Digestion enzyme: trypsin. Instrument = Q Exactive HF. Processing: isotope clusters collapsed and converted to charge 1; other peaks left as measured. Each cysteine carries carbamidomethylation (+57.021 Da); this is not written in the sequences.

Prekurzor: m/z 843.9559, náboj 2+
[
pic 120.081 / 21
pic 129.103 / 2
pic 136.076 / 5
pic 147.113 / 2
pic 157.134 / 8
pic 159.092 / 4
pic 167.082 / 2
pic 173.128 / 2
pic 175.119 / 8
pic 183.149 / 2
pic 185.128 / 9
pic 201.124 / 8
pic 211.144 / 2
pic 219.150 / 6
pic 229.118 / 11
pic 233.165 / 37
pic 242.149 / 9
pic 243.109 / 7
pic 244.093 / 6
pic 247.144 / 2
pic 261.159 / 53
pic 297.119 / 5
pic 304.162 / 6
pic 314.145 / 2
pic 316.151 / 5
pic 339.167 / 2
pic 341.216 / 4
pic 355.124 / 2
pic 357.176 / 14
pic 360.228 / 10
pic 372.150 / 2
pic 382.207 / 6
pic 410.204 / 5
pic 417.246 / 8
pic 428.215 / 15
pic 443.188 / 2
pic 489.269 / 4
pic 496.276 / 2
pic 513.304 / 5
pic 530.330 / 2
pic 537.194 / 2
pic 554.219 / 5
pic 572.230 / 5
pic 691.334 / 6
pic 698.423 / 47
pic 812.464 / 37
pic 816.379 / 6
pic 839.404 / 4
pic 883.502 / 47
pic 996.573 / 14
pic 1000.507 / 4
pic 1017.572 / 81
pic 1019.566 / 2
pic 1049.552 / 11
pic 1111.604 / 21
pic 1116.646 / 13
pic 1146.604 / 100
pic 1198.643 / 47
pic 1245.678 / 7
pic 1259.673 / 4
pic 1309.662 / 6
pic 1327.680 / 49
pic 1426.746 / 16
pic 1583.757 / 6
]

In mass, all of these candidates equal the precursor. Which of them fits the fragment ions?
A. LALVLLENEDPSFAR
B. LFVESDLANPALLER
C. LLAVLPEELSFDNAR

B. Matching b and y ions: 2 for A, 16 for B and 1 for C.

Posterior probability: 0.99
Fragment ions:
120.081  Imm-F
157.134  LA-28 internal
175.119  y1
185.128  LA internal
201.124  VE-28 internal
219.150  FV-28 internal
229.118  VE internal
233.165  a2
247.144  FV internal
261.159  b2
304.162  y2
316.151  VES internal
360.228  b3
417.246  y3
489.269  b4
513.304  y4-17
530.330  y4
691.334  b6
698.423  y6
812.464  y7
883.502  y8
996.573  y9
1111.604  y10
1198.643  y11
1309.662  y12-18
1327.680  y12
1426.746  y13